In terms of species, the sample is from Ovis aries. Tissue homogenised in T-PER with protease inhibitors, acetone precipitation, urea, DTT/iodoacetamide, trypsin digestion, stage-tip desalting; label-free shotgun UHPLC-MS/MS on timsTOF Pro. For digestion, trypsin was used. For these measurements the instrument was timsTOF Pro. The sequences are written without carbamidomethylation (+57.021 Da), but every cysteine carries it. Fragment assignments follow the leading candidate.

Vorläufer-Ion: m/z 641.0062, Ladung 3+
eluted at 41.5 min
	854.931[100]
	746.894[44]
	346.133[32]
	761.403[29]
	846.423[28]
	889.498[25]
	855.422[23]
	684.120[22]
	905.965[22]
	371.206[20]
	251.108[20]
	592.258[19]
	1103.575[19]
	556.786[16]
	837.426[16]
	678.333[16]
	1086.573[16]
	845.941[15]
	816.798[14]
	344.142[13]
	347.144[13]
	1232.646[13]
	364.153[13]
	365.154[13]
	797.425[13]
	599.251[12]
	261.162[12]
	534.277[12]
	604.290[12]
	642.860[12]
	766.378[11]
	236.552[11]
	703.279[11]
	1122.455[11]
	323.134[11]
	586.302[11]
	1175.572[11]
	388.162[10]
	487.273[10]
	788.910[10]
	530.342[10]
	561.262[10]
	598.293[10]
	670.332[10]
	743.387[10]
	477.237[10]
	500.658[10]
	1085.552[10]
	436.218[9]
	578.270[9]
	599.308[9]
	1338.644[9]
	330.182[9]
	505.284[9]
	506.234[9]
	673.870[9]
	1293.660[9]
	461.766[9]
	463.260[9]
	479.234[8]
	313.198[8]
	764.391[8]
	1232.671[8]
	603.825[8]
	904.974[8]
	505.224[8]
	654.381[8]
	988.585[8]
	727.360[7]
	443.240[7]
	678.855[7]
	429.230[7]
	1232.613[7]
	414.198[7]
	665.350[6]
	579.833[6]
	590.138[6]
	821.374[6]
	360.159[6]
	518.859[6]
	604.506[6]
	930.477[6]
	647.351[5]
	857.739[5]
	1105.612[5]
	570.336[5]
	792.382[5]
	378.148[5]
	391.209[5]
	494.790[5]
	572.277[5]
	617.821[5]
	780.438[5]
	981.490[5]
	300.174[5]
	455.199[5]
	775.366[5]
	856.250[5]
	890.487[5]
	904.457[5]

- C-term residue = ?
  Lysine (K)

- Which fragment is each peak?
  854.931	y_14(2+)
746.894	y_12(2+)
761.403	y_6
846.423	y_14-NH3(2+)
889.498	y_7
371.206	y_3
1103.575	y_9
1086.573	y_9-NH3
845.941	y_14-H2O(2+)
364.153	internal DTF
797.425	y_13(2+)
534.277	y_4
388.162	internal YHS
788.910	y_13-NH3(2+)
743.387	y_6-H2O
477.237	internal DTFL
1085.552	y_9-H2O
429.230	b_4
1232.613	y_10
647.351	y_5
494.790	y_8(2+)
904.457	y_15(2+)

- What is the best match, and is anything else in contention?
  LVDTFLEDVKNLYHSK
Assignment confidence: secure

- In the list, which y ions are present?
  y3, y4, y5, y6, y7, y8, y9, y10, y12, y13, y14 and y15.

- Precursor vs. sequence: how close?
  Calculation gives m/z 641.0070, hence an error of -1.3 ppm.

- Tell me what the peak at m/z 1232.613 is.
  The ion at m/z 1232.613 is y_10, corresponding to the last 10 residues (EDVKNLYHSK), charge 1+.

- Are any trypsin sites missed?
  The chain stayed uncut after K10, which makes 1.